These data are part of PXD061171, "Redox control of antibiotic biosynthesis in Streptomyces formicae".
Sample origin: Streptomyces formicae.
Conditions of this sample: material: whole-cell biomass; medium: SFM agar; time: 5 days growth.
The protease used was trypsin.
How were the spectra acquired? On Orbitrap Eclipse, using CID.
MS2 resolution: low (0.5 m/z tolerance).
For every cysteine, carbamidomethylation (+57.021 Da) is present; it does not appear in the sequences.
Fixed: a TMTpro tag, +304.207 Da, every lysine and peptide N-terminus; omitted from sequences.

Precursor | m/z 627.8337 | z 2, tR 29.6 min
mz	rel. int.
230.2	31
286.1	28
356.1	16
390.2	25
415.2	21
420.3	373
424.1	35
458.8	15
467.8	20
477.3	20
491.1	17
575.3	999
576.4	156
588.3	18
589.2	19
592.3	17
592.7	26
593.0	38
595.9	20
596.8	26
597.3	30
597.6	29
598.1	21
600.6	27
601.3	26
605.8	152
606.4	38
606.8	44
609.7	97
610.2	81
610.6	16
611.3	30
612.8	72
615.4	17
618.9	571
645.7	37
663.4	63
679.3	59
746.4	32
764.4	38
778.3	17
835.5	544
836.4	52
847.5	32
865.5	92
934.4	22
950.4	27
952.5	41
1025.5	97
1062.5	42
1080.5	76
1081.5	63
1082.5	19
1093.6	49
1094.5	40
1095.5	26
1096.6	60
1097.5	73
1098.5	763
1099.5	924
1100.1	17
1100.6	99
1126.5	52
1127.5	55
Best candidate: DGVSTTSQR
Reliability: 0.99
Other contenders: n/a
Calculated monoisotopic mass: 1253.6536 Da; Precursor mass error: -0.6 ppm; Intensity explained: 49%; Bond coverage: 8 of 8; From protein: Integrin-like protein (KY5_3500, A0A291QAD1); Neutral mass: 1253.653 Da
Fragment matches: 390.2 = y3, 420.3 = b1, 477.3 = b2, 575.3 = y5-NH3, 576.4 = b3, 618.9 = precursor-H2O 2+, 663.4 = b4, 679.3 = y6, 746.4 = b5-H2O, 764.4 = b5, 835.5 = y8, 836.4 = y8 isotope, 847.5 = b6-H2O, 865.5 = b6, 934.4 = b7-H2O, 952.5 = b7, 1062.5 = b8-H2O, 1080.5 = b8, 1081.5 = b8 isotope